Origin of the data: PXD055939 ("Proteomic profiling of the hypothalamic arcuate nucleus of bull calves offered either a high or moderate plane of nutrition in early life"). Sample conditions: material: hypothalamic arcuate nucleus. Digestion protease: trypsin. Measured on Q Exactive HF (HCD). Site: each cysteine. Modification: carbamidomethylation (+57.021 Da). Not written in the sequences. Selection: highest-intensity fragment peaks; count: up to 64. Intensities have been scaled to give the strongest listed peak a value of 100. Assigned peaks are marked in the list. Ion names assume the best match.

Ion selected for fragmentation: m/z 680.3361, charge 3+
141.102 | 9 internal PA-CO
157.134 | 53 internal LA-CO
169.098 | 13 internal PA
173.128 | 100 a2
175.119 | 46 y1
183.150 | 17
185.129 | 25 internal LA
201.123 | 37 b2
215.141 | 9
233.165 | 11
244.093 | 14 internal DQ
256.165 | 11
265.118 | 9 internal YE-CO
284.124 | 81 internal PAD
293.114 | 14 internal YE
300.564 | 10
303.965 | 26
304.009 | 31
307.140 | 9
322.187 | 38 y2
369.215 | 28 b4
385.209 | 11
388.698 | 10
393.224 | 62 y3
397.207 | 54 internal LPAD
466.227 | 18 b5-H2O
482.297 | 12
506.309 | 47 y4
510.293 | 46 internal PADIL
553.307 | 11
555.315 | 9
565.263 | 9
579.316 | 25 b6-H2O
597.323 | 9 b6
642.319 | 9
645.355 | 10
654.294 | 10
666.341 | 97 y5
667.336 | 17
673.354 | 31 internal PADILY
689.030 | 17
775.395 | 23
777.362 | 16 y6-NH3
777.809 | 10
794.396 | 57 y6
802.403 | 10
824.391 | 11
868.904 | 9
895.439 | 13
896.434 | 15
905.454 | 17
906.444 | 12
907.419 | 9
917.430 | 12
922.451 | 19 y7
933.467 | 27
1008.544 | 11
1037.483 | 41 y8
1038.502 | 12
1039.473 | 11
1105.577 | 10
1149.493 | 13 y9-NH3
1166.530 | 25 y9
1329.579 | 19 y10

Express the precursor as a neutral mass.
Applying (m/z − 1.00728) × 3 yields 2037.986 Da.

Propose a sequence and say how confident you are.
  SLPADILYEDQQCLAFR [near certain]

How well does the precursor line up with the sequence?
The deviation from the calculated m/z of 680.3349 is +1.7 ppm.

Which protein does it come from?
Adenosine 5'-monophosphoramidase HINT2 (HINT2, Q8SQ21), residues 63 to 79.